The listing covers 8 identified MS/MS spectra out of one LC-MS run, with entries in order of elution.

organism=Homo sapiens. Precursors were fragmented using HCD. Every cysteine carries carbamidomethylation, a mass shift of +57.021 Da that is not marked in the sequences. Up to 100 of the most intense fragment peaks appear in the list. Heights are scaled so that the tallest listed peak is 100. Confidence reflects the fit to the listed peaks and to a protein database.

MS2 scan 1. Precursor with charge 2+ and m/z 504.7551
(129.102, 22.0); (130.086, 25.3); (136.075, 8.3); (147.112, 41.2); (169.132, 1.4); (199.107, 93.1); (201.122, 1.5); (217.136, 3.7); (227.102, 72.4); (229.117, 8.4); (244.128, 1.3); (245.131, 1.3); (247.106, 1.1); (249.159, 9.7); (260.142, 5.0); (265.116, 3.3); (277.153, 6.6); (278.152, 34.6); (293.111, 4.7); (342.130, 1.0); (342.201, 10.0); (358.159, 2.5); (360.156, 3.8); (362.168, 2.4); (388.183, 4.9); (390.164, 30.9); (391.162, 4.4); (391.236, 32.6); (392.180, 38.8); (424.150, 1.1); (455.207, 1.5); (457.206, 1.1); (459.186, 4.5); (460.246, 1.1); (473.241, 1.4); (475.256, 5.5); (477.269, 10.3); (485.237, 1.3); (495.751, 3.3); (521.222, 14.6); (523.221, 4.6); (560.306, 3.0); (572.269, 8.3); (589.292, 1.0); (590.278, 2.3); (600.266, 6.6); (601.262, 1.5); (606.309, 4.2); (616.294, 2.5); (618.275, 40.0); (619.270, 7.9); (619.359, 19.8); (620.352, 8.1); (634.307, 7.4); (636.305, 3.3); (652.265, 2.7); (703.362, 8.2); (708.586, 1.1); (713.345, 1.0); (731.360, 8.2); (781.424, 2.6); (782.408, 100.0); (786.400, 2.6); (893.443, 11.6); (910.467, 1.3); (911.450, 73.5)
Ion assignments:
m/z 129.102: y1-H2O
m/z 130.086: y1-NH3
m/z 136.075: Imm-Y
m/z 147.112: y1
m/z 199.107: a2
m/z 201.122: internal-IN[Deamidated]-CO
m/z 217.136: internal-LM-CO
m/z 227.102: b2
m/z 229.117: internal-IN[Deamidated]
m/z 245.131: internal-LM
m/z 249.159: internal-YI-CO
m/z 260.142: y2-H2O
m/z 265.116: internal-EY-CO
m/z 277.153: internal-YI
m/z 278.152: y2
m/z 293.111: internal-EY
m/z 342.201: internal-IN[Deamidated]L
m/z 360.156: internal-N[Deamidated]LM
m/z 362.168: a3
m/z 390.164: b3
m/z 391.236: y3
m/z 392.180: internal-YIN[Deamidated]
m/z 473.241: internal-IN[Deamidated]LM
m/z 485.237: b4-H2O
m/z 495.751: parent-H2O^2
m/z 521.222: internal-EYIN[Deamidated]
m/z 590.278: a5
m/z 600.266: b5-H2O
m/z 618.275: b5
m/z 703.362: a6
m/z 713.345: b6-H2O
m/z 731.360: b6
m/z 782.408: y6
m/z 893.443: y7-H2O
m/z 911.450: y7
Candidates:
  PEYIN[Deamidated]LMK: 0.99
Formula: C46H73N9O14S; Bond coverage: 6 of 7

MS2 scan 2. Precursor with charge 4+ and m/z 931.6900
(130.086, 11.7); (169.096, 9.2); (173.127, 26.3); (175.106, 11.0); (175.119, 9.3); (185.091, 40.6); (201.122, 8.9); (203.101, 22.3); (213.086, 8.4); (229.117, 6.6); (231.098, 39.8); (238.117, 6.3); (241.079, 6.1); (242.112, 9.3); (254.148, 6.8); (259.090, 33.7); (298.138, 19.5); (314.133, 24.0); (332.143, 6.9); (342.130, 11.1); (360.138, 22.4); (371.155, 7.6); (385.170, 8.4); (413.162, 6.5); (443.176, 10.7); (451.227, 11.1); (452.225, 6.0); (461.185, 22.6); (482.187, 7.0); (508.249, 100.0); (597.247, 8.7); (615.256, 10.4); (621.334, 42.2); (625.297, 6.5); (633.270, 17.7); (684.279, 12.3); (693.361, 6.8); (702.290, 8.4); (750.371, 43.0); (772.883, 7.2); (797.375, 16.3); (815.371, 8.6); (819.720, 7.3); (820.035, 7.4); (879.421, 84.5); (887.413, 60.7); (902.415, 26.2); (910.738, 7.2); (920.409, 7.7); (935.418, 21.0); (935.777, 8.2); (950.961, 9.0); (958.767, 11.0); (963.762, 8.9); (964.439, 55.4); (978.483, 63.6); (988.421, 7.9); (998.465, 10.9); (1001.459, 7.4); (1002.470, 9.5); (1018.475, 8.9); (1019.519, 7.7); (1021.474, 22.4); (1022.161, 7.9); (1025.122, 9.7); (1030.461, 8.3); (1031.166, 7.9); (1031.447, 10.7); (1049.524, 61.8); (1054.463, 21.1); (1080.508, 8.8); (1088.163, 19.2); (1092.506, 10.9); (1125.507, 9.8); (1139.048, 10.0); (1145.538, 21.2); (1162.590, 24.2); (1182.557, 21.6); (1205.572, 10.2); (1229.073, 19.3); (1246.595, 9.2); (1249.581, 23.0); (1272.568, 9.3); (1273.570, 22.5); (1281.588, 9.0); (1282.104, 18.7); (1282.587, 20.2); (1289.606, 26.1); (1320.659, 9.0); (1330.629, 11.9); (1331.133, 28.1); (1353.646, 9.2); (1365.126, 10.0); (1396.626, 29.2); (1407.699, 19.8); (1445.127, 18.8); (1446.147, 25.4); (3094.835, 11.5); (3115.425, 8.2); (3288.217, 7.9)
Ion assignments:
m/z 175.119: y1
m/z 242.112: internal-GSP
m/z 298.138: internal-PAE
m/z 314.133: internal-TTE-H2O
m/z 332.143: internal-TTE
m/z 342.130: internal-TEE-H2O
m/z 360.138: internal-TEE
m/z 385.170: internal-SPAE
m/z 451.227: y3
m/z 461.185: internal-TTEE
m/z 508.249: y4
m/z 621.334: y5
m/z 750.371: y6
m/z 772.883: y14^2
m/z 879.421: y7
m/z 950.961: y17^2
m/z 978.483: y8
m/z 1049.524: y9
m/z 1162.590: y10
m/z 1182.557: y21^2
m/z 1272.568: b25-H2O^2
m/z 1281.588: b25^2
m/z 1289.606: b13
m/z 1320.659: y12
m/z 1365.126: b27-NH3^2
m/z 1407.699: y13
Candidates:
  KTTEETASISGSPAESSCQVEHSSALAVEELGFER: 0.90
Formula: C154H247N43O62S; Bond coverage: 15 of 34

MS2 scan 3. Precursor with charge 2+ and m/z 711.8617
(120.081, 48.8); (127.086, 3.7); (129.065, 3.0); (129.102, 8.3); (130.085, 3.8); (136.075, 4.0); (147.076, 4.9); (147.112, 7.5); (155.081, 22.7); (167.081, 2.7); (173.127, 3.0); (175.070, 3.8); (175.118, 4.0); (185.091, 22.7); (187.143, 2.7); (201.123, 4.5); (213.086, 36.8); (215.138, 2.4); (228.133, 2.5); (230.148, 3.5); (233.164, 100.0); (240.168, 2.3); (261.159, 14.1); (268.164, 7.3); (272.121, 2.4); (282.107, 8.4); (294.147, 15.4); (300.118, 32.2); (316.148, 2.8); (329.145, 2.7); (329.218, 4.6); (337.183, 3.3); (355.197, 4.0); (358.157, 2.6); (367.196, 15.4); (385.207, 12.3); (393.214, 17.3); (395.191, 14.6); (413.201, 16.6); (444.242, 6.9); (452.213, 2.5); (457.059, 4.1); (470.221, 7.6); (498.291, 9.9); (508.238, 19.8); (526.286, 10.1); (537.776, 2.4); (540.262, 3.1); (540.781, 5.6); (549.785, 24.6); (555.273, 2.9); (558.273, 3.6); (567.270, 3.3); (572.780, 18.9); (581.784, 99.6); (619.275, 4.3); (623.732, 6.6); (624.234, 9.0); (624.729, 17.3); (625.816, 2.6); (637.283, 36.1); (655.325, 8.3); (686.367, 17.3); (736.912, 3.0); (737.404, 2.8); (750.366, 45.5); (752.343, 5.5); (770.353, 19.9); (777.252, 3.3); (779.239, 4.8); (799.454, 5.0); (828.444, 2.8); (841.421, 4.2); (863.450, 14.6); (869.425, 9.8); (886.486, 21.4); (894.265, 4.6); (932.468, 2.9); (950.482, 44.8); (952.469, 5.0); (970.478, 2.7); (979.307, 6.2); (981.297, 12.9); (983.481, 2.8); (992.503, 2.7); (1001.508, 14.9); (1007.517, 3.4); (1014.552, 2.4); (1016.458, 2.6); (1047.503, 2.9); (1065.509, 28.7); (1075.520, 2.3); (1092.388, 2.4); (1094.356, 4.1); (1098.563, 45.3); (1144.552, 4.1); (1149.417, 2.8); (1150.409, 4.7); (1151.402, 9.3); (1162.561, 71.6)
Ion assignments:
m/z 120.081: Imm-F
m/z 129.102: y1-H2O
m/z 130.085: y1-NH3
m/z 147.112: y1
m/z 173.127: internal-SL-CO
m/z 185.091: internal-PD-CO
m/z 201.123: internal-SL
m/z 213.086: internal-PD
m/z 230.148: y2-CH4SO
m/z 233.164: a2
m/z 261.159: b2
m/z 282.107: internal-PDS-H2O
m/z 294.147: y2
m/z 300.118: internal-PDS
m/z 316.148: internal-DSL
m/z 329.218: y3-CH4SO
m/z 358.157: internal-LED
m/z 393.214: y3
m/z 413.201: internal-IPDS
m/z 444.242: y4-CH4SO
m/z 508.238: y4
m/z 526.286: internal-PDSLL
m/z 549.785: y10-CH4SO^2
m/z 572.780: y10-H2O^2
m/z 581.784: y10^2
m/z 619.275: y5-H2O
m/z 637.283: y5
m/z 655.325: internal-PDSLLE
m/z 686.367: y6-CH4SO
m/z 750.366: y6
m/z 799.454: y7-CH4SO
m/z 863.450: y7
m/z 886.486: y8-CH4SO
m/z 932.468: y8-H2O
m/z 950.482: y8
m/z 1001.508: y9-CH4SO
m/z 1047.503: y9-H2O
m/z 1065.509: y9
m/z 1098.563: y10-CH4SO
m/z 1144.552: y10-H2O
m/z 1162.561: y10
Candidates:
  FIPDSLLEDVM[Oxidation]K: 0.99
Formula: C64H103N13O21S; Bond coverage: 10 of 11

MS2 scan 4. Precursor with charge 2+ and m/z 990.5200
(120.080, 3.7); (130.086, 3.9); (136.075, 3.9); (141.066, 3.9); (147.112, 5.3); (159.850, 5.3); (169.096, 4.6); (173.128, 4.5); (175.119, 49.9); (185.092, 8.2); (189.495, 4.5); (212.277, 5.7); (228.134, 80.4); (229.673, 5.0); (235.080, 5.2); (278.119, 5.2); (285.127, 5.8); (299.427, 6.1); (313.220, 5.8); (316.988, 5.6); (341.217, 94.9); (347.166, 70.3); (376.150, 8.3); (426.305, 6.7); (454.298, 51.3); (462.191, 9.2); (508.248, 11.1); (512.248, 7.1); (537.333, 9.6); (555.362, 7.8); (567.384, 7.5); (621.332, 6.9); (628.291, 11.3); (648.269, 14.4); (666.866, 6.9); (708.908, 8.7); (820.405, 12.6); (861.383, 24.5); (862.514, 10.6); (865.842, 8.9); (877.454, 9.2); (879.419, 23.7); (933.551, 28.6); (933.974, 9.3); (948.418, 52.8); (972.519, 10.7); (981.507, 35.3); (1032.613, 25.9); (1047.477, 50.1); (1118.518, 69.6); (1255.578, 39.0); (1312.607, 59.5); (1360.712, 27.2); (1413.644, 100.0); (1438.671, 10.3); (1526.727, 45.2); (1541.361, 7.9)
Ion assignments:
m/z 175.119: y1
m/z 228.134: b2
m/z 313.220: a3
m/z 341.217: b3
m/z 347.166: y3
m/z 426.305: a4
m/z 454.298: b4
m/z 462.191: y4
m/z 567.384: b5
m/z 628.291: y11^2
m/z 648.269: y5
m/z 820.405: y15^2
m/z 861.383: y7
m/z 862.514: b8
m/z 933.551: b9
m/z 933.974: y17^2
m/z 948.418: y8
m/z 981.507: parent-H2O^2
m/z 1032.613: b10
m/z 1047.477: y9
m/z 1118.518: y10
m/z 1255.578: y11
m/z 1312.607: y12
m/z 1413.644: y13
m/z 1526.727: y14
Candidates:
  INLLLTGHAVSNVWDGDR: 0.99
Formula: C87H138N26O27; Bond coverage: 15 of 17

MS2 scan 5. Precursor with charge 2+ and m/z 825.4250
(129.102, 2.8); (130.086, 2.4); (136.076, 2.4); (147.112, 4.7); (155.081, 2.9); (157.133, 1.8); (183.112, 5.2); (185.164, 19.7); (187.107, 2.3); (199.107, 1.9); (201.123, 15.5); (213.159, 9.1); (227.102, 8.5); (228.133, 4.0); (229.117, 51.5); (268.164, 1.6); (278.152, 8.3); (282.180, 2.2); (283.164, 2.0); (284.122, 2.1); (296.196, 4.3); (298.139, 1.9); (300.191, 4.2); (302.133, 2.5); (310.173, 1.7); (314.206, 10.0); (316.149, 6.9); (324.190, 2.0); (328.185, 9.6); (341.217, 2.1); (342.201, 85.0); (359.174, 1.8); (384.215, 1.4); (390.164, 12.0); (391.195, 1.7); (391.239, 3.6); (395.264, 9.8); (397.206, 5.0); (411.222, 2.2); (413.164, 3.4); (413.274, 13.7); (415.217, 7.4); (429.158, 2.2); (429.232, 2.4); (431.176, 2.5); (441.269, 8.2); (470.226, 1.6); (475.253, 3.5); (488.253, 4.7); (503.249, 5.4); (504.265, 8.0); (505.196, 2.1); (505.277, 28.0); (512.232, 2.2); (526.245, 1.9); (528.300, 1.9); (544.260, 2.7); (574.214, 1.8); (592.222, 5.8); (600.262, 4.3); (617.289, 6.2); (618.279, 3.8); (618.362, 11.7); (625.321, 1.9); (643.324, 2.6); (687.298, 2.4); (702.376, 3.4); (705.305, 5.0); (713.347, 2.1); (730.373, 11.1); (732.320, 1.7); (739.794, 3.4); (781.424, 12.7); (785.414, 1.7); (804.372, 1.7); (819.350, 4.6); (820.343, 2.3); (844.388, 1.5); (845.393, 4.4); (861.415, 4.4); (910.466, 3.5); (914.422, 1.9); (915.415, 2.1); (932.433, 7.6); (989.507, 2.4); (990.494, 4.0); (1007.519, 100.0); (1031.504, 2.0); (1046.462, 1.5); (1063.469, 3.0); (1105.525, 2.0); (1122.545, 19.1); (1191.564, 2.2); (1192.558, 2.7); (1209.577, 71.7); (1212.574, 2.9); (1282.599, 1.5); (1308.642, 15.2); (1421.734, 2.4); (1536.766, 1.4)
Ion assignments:
m/z 129.102: y1-H2O
m/z 130.086: y1-NH3
m/z 136.076: Imm-Y
m/z 147.112: y1
m/z 185.164: internal-LV-CO
m/z 187.107: internal-VS
m/z 199.107: internal-PE-CO
m/z 201.123: a2
m/z 213.159: internal-LV
m/z 227.102: internal-PE
m/z 228.133: internal-IN
m/z 229.117: b2
m/z 278.152: y2
m/z 282.180: internal-LVS-H2O
m/z 284.122: internal-VSD-H2O
m/z 300.191: internal-LVS
m/z 302.133: internal-VSD
m/z 314.206: a3
m/z 324.190: b3-H2O
m/z 328.185: internal-DLV
m/z 341.217: internal-INL
m/z 342.201: b3
m/z 359.174: internal-NLM
m/z 390.164: internal-PEY
m/z 391.195: internal-YIN
m/z 391.239: y3
m/z 413.274: a4
m/z 415.217: internal-DLVS
m/z 429.158: internal-SDPE
m/z 441.269: b4
m/z 488.253: y4-NH3
m/z 503.249: internal-PEYI
m/z 504.265: y8^2
m/z 505.277: y4
m/z 528.300: b5
m/z 617.289: internal-PEYIN
m/z 618.362: y5
m/z 625.321: b6-H2O
m/z 643.324: b6
m/z 730.373: internal-PEYINL
m/z 781.424: y6
m/z 910.466: y7
m/z 989.507: y8-H2O
m/z 990.494: y8-NH3
m/z 1007.519: y8
m/z 1105.525: y9-NH3
m/z 1122.545: y9
m/z 1191.564: y10-H2O
m/z 1192.558: y10-NH3
m/z 1209.577: y10
m/z 1308.642: y11
m/z 1421.734: y12
m/z 1536.766: y13
Candidates:
  LDLVSDPEYINLMK: 0.99
Formula: C74H120N16O24S; Bond coverage: 13 of 13

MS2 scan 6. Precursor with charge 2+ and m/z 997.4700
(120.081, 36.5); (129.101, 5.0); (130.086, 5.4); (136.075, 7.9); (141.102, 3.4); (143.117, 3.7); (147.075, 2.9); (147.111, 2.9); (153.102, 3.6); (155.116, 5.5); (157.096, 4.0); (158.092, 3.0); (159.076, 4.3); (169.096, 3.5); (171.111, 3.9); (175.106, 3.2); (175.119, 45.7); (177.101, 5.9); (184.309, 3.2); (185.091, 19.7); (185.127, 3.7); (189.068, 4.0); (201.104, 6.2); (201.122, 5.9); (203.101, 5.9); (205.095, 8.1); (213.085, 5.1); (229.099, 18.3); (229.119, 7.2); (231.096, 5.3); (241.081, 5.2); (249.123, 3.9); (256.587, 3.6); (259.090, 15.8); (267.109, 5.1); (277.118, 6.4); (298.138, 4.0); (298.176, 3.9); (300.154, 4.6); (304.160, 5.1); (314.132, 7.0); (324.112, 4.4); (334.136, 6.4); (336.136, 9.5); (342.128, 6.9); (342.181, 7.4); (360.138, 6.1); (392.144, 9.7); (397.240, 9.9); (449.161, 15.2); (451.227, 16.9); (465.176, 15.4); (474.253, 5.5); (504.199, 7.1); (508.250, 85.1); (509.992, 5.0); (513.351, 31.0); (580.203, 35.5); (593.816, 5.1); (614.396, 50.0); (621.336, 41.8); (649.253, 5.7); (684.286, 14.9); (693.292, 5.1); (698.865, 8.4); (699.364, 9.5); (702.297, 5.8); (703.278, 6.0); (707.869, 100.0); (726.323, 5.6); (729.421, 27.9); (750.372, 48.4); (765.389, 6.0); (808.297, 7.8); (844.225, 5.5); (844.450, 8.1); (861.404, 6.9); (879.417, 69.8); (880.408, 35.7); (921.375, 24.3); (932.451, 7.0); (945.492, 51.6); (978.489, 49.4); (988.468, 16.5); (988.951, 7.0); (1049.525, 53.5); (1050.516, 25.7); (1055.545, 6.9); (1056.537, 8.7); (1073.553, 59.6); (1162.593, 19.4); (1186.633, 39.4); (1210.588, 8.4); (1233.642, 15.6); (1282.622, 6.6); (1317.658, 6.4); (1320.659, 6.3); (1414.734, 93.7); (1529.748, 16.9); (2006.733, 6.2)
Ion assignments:
m/z 120.081: Imm-F
m/z 158.092: y1-NH3
m/z 175.119: y1
m/z 177.101: internal-GF-CO
m/z 185.091: internal-DP-CO
m/z 189.068: b2
m/z 201.104: internal-PM-CO
m/z 205.095: internal-GF
m/z 213.085: internal-DP
m/z 229.099: internal-PM
m/z 249.123: internal-FE-CO
m/z 277.118: internal-FE
m/z 314.132: internal-DTP
m/z 334.136: internal-GFE
m/z 336.136: b3
m/z 342.128: internal-EDP
m/z 342.181: internal-PML
m/z 392.144: internal-FED
m/z 449.161: internal-GFED
m/z 465.176: b4
m/z 513.351: y4
m/z 580.203: b5
m/z 593.816: y10^2
m/z 614.396: y5
m/z 698.865: y12-H2O^2
m/z 699.364: y12-NH3^2
m/z 707.869: y12^2
m/z 729.421: y6
m/z 765.389: y13^2
m/z 808.297: b7
m/z 844.450: y7
m/z 921.375: b8
m/z 945.492: y8
m/z 988.468: parent-H2O^2
m/z 988.951: parent-NH3^2
m/z 1055.545: y9-H2O
m/z 1056.537: y9-NH3
m/z 1073.553: y9
m/z 1186.633: y10
m/z 1317.658: y11
m/z 1414.734: y12
m/z 1529.748: y13
Candidates:
  MGFEDPMLQTDDTPIKR: 0.99
Formula: C85H136N22O29S2; Bond coverage: 13 of 16

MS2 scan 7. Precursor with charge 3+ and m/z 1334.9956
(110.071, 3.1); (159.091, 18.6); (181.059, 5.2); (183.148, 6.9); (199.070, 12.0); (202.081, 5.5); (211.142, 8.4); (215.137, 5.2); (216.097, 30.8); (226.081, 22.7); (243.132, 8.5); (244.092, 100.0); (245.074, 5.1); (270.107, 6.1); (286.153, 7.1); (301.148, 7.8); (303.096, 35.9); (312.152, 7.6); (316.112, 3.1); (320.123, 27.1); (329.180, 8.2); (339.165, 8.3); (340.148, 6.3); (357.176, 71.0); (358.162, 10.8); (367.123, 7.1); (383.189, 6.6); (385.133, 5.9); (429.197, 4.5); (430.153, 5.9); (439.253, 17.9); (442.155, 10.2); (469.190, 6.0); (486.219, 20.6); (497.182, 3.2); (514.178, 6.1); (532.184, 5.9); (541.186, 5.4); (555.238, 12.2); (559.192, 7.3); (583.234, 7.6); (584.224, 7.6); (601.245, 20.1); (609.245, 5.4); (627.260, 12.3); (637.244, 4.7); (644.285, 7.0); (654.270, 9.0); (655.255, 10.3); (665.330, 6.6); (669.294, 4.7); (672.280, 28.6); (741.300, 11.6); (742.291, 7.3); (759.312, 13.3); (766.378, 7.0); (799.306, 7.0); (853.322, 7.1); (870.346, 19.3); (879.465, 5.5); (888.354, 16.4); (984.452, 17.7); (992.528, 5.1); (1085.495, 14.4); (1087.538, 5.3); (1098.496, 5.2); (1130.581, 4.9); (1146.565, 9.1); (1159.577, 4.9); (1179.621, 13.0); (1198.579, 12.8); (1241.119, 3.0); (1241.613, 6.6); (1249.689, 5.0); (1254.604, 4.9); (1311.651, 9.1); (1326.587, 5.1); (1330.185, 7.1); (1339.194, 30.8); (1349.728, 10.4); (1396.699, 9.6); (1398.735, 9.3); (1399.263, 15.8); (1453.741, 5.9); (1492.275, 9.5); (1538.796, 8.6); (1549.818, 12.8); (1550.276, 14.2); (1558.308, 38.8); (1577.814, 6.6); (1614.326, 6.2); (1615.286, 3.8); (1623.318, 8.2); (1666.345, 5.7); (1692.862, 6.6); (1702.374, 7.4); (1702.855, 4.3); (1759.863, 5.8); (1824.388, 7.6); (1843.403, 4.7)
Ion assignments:
m/z 110.071: Imm-H
m/z 159.091: Imm-W
m/z 183.148: internal-PL-CO
m/z 202.081: internal-SN
m/z 211.142: internal-PL
m/z 215.137: internal-LT
m/z 216.097: a2
m/z 226.081: b2-H2O
m/z 243.132: internal-EI
m/z 244.092: b2
m/z 245.074: internal-ED
m/z 286.153: internal-VW
m/z 301.148: internal-VSN
m/z 312.152: internal-DPV
m/z 316.112: internal-EDA
m/z 320.123: y2
m/z 329.180: a3
m/z 339.165: b3-H2O
m/z 340.148: b3-NH3
m/z 357.176: b3
m/z 358.162: internal-IED
m/z 429.197: internal-IEDA
m/z 439.253: internal-PLID
m/z 469.190: b4-NH3
m/z 486.219: b4
m/z 583.234: b5-H2O
m/z 601.245: b5
m/z 644.285: a6
m/z 654.270: b6-H2O
m/z 655.255: b6-NH3
m/z 672.280: b6
m/z 741.300: b7-H2O
m/z 742.291: b7-NH3
m/z 759.312: b7
m/z 870.346: b8-H2O
m/z 888.354: b8
m/z 984.452: y9
m/z 1085.495: y10
m/z 1098.496: b10
m/z 1198.579: y11
m/z 1241.119: y23^2
m/z 1241.613: y23^2+i
m/z 1330.185: y25-H2O^2
m/z 1339.194: y25^2
m/z 1396.699: y26^2
m/z 1538.796: y14
m/z 1558.308: y29^2
m/z 1614.326: y30-NH3^2
m/z 1666.345: y31^2
m/z 1692.862: y32-H2O^2
Candidates:
  NEIEDASEPLIDPVYGHGSQSLINLLLTGHAVSNVWD: 0.99
Formula: C177H272N46O60; Bond coverage: 16 of 36

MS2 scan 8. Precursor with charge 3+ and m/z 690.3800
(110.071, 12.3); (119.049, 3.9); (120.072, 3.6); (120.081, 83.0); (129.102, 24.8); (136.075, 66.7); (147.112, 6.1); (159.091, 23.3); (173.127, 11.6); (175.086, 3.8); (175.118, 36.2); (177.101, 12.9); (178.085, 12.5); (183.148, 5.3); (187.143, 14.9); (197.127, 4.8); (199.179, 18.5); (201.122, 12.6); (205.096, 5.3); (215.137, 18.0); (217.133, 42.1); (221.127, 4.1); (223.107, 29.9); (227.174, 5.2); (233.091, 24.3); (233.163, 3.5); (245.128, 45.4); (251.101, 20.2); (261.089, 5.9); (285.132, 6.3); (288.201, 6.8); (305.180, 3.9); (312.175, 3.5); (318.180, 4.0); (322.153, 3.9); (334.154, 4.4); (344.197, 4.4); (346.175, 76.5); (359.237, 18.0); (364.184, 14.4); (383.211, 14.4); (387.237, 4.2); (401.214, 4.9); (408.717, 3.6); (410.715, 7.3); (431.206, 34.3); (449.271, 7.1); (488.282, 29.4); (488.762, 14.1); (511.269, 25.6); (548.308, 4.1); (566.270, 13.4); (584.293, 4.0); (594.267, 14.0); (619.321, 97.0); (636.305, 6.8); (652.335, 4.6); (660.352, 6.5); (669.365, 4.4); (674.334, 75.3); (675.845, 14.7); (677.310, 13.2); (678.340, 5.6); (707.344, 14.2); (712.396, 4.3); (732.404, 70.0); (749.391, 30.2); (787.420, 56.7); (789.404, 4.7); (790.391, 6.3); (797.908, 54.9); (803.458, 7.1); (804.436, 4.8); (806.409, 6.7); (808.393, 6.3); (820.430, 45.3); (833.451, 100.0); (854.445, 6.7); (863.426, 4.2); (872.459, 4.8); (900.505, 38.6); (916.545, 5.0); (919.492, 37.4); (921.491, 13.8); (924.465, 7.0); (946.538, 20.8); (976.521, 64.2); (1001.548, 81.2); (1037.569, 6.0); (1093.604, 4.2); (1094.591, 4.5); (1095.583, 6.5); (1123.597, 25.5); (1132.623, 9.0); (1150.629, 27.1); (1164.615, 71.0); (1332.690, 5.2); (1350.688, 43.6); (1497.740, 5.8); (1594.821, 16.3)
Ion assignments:
m/z 110.071: Imm-H
m/z 120.081: Imm-F
m/z 175.118: y1
m/z 288.201: y2
m/z 318.180: internal-GFL
m/z 359.237: y3
m/z 408.717: y7-NH3^2
m/z 410.715: b8^2
m/z 488.282: y4
m/z 488.762: b10^2
m/z 619.321: y5
m/z 660.352: b6-H2O
m/z 669.365: b13^2
m/z 732.404: y6
m/z 749.391: b7
m/z 820.430: b8
m/z 833.451: y7
m/z 919.492: b9
m/z 946.538: y8
m/z 976.521: b10
m/z 1093.604: y9
m/z 1095.583: a11
m/z 1123.597: b11
m/z 1132.623: y10-H2O
m/z 1150.629: y10
Candidates:
  LGIHEQAAVGFLTLMEALR: 0.99
Formula: C93H153N25O26S; Bond coverage: 12 of 18